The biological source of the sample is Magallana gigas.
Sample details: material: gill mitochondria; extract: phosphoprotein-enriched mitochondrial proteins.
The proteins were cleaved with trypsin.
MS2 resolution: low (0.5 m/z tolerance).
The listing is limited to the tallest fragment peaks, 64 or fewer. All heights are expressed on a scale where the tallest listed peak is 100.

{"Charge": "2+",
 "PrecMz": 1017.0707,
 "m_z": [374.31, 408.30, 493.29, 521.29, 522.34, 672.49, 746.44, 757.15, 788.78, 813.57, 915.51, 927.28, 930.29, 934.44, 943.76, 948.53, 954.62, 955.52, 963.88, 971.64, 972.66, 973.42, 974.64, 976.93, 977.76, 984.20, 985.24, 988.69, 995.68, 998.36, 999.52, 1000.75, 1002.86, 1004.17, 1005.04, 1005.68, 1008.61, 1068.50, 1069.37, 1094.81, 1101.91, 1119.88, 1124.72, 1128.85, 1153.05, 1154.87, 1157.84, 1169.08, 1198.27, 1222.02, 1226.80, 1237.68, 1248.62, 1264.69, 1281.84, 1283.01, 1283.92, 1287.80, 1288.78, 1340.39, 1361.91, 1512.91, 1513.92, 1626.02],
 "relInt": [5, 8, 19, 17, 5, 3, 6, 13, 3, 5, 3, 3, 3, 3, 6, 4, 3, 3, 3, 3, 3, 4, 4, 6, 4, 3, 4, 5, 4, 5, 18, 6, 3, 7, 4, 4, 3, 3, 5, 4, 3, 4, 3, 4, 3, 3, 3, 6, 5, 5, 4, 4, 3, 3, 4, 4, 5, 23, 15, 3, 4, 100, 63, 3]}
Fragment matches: 672.49 -> y6; 948.53 -> y8; 1287.80 -> y11; 1512.91 -> y13; 757.15 -> y13^2; 1626.02 -> y14; 813.57 -> y14^2; 943.76 -> y16^2; 408.30 -> b3; 521.29 -> b4; 746.44 -> b6; 1248.62 -> b10; 1068.50 -> b9-NH3; 493.29 -> a4; 522.34 -> b4 M+1; 1288.78 -> y11 M+1; 1513.92 -> y13 M+1
Suggested sequence: FPYIPQPLEYILGEILK
Confidence in the match: 90%
PTMs: none
Calculated monoisotopic mass: 2032.1285 Da
Share of listed intensity explained: 60%
Cleavages seen: 7 of 16
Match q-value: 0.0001
Observed mass: 2032.127 Da